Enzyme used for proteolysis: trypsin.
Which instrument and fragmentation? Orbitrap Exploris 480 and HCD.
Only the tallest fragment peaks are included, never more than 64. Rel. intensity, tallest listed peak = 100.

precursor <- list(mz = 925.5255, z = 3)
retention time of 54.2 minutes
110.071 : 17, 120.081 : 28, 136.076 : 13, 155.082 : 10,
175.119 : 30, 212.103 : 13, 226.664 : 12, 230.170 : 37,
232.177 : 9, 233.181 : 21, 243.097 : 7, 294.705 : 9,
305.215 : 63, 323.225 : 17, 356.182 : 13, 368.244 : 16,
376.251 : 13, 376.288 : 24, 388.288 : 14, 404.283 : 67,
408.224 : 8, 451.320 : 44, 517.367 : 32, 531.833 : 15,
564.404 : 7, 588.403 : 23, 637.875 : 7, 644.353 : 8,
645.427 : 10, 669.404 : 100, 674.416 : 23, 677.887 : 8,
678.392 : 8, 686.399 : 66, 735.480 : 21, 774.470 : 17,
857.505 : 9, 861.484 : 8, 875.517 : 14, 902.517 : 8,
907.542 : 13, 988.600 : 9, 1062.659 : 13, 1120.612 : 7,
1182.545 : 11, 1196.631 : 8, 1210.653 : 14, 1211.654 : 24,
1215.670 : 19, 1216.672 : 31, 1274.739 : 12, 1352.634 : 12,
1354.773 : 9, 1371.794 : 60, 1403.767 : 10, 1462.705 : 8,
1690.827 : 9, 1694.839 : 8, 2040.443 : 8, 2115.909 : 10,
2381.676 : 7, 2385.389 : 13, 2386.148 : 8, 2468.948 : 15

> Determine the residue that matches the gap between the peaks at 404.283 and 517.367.
The step is 113.084; leucine or isoleucine (L/I) has residue mass 113.084 and matches it.

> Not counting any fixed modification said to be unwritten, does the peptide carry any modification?
Yes, namely a TMTpro tag on the N-terminus and a TMTpro tag on K20.

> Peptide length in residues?
A total of 20 residues.

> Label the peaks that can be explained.
y1+ +K(+304.21)	451.320
y3+ +RQ	735.480
y3++	368.244
y6+ +VLD	1062.659
y6++	531.833
y8+ +PD	1274.739
y8++	637.875
y9+ +P	1371.794
y9++	686.399
b1+ +(+304.21)-V	404.283
b2+ +L	517.367
b3+ +A	588.403
b4+ +G	645.427
b5+ +E	774.470
b6+ +T	875.517
b7+ +L	988.600
b11+	1403.767
y9-NH3+	1354.773
y9-NH3++	677.887
b6-H2O+	857.505
a1+	376.288
whole tag	305.215
y9-NH3++ 13C	678.392

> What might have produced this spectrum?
{"(+304.21)-VLAGETLSVNDPPDVLDRQK(+304.21)": "99%"}

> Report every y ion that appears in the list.
y1, y3, y6, y8 and y9.

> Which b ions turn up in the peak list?
b1, b2, b3, b4, b5, b6, b7 and b11.

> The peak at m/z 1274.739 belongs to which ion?
Identity of m/z 1274.739: y8+ - the last 8 residues (PDVLDRQK), charge 1+.

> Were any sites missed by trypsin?
Total missed: 1 (after R18).